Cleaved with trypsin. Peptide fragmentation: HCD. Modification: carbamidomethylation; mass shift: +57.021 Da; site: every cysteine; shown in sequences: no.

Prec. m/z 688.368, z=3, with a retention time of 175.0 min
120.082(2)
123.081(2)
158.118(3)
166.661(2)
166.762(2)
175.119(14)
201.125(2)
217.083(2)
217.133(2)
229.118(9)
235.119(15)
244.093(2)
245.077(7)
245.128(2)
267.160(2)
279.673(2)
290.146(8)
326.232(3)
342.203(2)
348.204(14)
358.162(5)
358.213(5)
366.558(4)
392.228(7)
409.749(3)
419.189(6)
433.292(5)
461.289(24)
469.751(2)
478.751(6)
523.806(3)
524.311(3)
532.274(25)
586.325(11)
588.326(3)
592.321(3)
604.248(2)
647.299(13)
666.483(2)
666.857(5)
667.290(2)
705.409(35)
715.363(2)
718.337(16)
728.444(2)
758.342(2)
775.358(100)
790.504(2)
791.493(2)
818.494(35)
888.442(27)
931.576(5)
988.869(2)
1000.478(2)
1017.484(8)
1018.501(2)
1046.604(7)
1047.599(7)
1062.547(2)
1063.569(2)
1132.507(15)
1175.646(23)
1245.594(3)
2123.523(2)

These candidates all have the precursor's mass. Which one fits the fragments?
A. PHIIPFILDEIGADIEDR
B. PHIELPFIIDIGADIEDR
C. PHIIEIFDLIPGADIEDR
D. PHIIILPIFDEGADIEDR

It is A, PHIIPFILDEIGADIEDR.

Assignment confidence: 99%
Fragment ions: 120.082 = imm F | 175.119 = y1 | 201.125 = internal LD-CO | 217.083 = internal DE-CO | 217.133 = internal PF-CO | 229.118 = internal LD | 235.119 = b2 | 244.093 = internal GAD | 245.077 = internal DE | 245.128 = internal PF | 279.673 = b5²⁺ | 290.146 = y2 | 342.203 = internal ILD | 348.204 = b3 | 358.162 = internal LDE | 358.213 = internal IPF | 409.749 = b7²⁺ | 419.189 = y3 | 433.292 = a4 | 461.289 = b4 | 523.806 = b9²⁺ | 524.311 = b9²⁺ isotope | 532.274 = y4 | 586.325 = internal PFILD | 588.326 = b10²⁺ | 647.299 = y5 | 705.409 = b6 | 715.363 = internal PFILDE | 718.337 = y6 | 775.358 = y7 | 818.494 = b7 | 888.442 = y8 | 931.576 = b8 | 1017.484 = y9 | 1046.604 = b9 | 1047.599 = b9 isotope | 1132.507 = y10 | 1175.646 = b10 | 1245.594 = y11